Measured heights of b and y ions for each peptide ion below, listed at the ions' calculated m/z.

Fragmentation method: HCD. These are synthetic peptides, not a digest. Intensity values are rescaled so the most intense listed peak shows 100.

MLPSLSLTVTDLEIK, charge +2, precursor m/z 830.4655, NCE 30
(147.1128, 9%) = y1 / (245.1318, 23%) = b2 / (260.1969, 16%) = y2 / (342.1846, 1%) = b3 / (389.2395, 7%) = y3 / (429.2166, 6%) = b4 / (502.3235, 13%) = y4 / (542.3007, 3%) = b5 / (617.3505, 8%) = y5 / (629.3327, 3%) = b6 /
(708.4033, 100%) = y13++ / (718.3981, 27%) = y6 / (742.4167, 2%) = b7 / (764.9453, 3%) = y14++ / (817.4666, 23%) = y7 / (843.4645, 1%) = b8 / (918.5142, 54%) = y8 / (1031.5983, 25%) = y9 / (1043.5806, 1%) = b10 / (1118.6304, 48%) = y10 /
(1231.7144, 16%) = y11 / (1318.7465, 15%) = y12 / (1415.7992, 26%) = y13

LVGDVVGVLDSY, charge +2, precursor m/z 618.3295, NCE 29
(182.0812, 92%) = y1 / (213.1598, 24%) = b2 / (269.1132, 100%) = y2 / (270.1812, 10%) = b3 / (384.1401, 18%) = y3 / (385.2082, 36%) = b4 / (484.2766, 38%) = b5 / (497.2242, 28%) = y4 / (583.3450, 20%) = b6 / (640.3665, 39%) = b7 /
(653.3141, 9%) = y6 / (739.4349, 34%) = b8 / (752.3825, 7%) = y7 / (851.4509, 1%) = y8 / (852.5189, 7%) = b9 / (967.5459, 10%) = b10 / (1023.4993, 1%) = y10 / (1054.5779, 4%) = b11

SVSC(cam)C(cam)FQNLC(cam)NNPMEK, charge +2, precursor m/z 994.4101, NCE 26
(147.1128, 8%) = y1 / (276.1554, 7%) = y2 / (504.2487, 100%) = y4 / (560.2497, 7%) = y9++ / (618.2916, 8%) = y5 / (732.3345, 34%) = y6 / (857.8439, 12%) = y13++ / (892.3652, 82%) = y7 / (901.3599, 38%) = y14++ / (1005.4492, 36%) = y8 /
(1096.4551, 11%) = b9 / (1119.4922, 54%) = y9 / (1247.5507, 28%) = y10 / (1394.6191, 25%) = y11 / (1554.6498, 11%) = y12

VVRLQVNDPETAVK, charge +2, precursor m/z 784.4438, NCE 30
(147.1128, 19%) = y1 / (246.1812, 12%) = y2 / (317.2183, 6%) = y3 / (355.2452, 1%) = b3 / (418.2660, 12%) = y4 / (462.7667, 2%) = b8++ / (511.2931, 2%) = b9++ / (547.3086, 1%) = y5 / (575.8144, 5%) = b10++ / (596.3879, 4%) = b5 /
(626.3383, 11%) = b11++ / (644.3614, 64%) = y6 / (661.8568, 7%) = b12++ / (695.4563, 4%) = b6 / (809.4992, 6%) = b7 / (924.5261, 100%) = b8 / (972.4996, 2%) = y9 / (1100.5582, 1%) = y10 / (1150.6215, 13%) = b10 / (1251.6692, 4%) = b11 /
(1322.7063, 15%) = b12 / (1421.7747, 9%) = b13

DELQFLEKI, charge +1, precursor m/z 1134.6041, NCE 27
(245.0768, 26%) = b2 / (260.1969, 21%) = y2 / (358.1609, 51%) = b3 / (486.2195, 78%) = b4 / (502.3235, 35%) = y4 / (633.2878, 100%) = b5 / (649.3920, 45%) = y5 / (746.3719, 57%) = b6 / (777.4505, 15%) = y6 / (875.4146, 52%) = b7 /
(890.5346, 16%) = y7 / (1019.5771, 14%) = y8

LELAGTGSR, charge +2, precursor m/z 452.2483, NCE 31
(175.1190, 10%) = y1 / (243.1339, 76%) = b2 / (319.1725, 5%) = y3 / (331.1850, 3%) = y7++ / (356.2180, 13%) = b3 / (420.2201, 7%) = y4 / (427.2551, 3%) = b4 / (477.2416, 50%) = y5 / (548.2787, 64%) = y6 / (661.3628, 100%) = y7 /
(790.4053, 19%) = y8

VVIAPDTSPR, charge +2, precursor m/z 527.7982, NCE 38
(175.1190, 5%) = y1 / (199.1441, 100%) = b2 / (272.1717, 11%) = y2 / (312.2282, 21%) = b3 / (336.6692, 50%) = y6++ / (359.2037, 7%) = y3 / (372.1878, 3%) = y7++ / (383.2653, 3%) = b4 / (460.2514, 92%) = y4 / (575.2784, 24%) = y5 /
(672.3311, 98%) = y6 / (743.3682, 52%) = y7 / (856.4523, 73%) = y8 / (955.5208, 5%) = y9

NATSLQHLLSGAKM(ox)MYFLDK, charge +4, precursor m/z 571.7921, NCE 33
(147.1128, 97%) = y1 / (186.0873, 74%) = b2 / (262.1397, 100%) = y2 / (287.1350, 9%) = b3 / (375.2238, 42%) = y3 / (388.1927, 5%) = y9+++ / (522.2922, 31%) = y4 / (546.2668, 22%) = y8++ / (557.2862, 39%) = y14+++ / (581.7854, 8%) = y9++ /
(610.2961, 40%) = y10++ / (637.6671, 17%) = y16+++ / (653.8121, 90%) = y11++ / (666.6777, 39%) = y17+++ / (685.3555, 43%) = y5 / (700.3603, 73%) = y18+++ / (710.3542, 95%) = y12++ / (734.8824, 31%) = b14++ / (766.8962, 57%) = y13++ / (835.4257, 62%) = y14++ /
(963.4315, 41%) = y7 / (1306.6171, 7%) = y11

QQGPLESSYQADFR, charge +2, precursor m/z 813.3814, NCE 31
(175.1190, 9%) = y1 / (257.1244, 18%) = b2 / (314.1459, 7%) = b3 / (322.1874, 98%) = y2 / (411.1987, 1%) = b4 / (437.2143, 9%) = y3 / (508.2514, 15%) = y4 / (524.2827, 1%) = b5 / (636.3100, 21%) = y5 / (653.3253, 1%) = b6 /
(656.8120, 9%) = y11++ / (685.3228, 5%) = y12++ / (740.3574, 6%) = b7 / (749.3521, 1%) = y13++ / (799.3734, 19%) = y6 / (827.3893, 1%) = b8 / (886.4053, 30%) = y7 / (973.4374, 100%) = y8 / (1102.4800, 54%) = y9 / (1189.5483, 1%) = b11 /
(1215.5641, 11%) = y10 / (1304.5753, 1%) = b12 / (1312.6168, 25%) = y11 / (1369.6383, 64%) = y12 / (1497.6969, 1%) = y13